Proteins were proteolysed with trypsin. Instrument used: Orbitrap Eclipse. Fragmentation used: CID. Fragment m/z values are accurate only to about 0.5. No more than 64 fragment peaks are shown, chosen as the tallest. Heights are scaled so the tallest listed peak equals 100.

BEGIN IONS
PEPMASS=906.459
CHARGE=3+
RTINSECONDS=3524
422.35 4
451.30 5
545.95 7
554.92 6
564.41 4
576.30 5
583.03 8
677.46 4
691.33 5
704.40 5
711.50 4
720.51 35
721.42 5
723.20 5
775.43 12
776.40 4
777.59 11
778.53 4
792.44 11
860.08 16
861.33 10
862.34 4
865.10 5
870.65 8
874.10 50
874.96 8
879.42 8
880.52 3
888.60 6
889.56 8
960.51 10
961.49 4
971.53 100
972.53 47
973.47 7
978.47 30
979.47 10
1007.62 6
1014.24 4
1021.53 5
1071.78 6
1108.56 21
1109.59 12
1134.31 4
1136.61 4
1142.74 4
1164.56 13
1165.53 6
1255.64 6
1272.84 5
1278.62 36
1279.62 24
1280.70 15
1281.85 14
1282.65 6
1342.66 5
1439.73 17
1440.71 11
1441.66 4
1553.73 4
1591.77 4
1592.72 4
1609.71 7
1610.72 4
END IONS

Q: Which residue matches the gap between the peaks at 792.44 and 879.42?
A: It works out to 86.98, which fits serine (S) (residue mass 87.03).

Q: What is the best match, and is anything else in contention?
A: (+304.21)-EQETSVWNPSFHPVAQGSLGSR (confidence 99%)

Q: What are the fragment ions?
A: 971.53 = y(10); 874.10 = b(12)²⁺; 972.53 = y(10) iso1; 1278.62 = b(8); 720.51 = y(14)²⁺; 978.47 = b(6); 1279.62 = b(8) iso1; 1108.56 = y(11); 1439.73 = y(14); 1164.56 = b(7); 775.43 = y(8); 1109.59 = y(11) iso1; 792.44 = b(4); 777.59 = y(15)²⁺; 1440.71 = y(14) iso1; 960.51 = b(6)-H2O; 979.47 = b(6) iso1; 879.42 = b(5); 870.65 = y(16)²⁺; 1609.71 = b(11); 554.92 = y(11)²⁺; 1007.62 = b(15)²⁺; 1165.53 = b(7) iso1; 1255.64 = y(12); 691.33 = b(3); 704.40 = y(7); 576.30 = y(6); 1342.66 = y(13); 711.50 = y(14)-H2O²⁺; 1136.61 = a(7); 1592.72 = b(11)-NH3; 1553.73 = y(15); 776.40 = y(8) iso1; 1014.24 = y(19)²⁺; 1610.72 = b(11) iso1; 1591.77 = b(11)-H2O; 1142.74 = y(21)²⁺; 880.52 = b(5) iso1

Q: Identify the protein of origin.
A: Isoform 3 of Microtubule-associated protein 4 (MAP4, P27816-3), residues 178 to 199.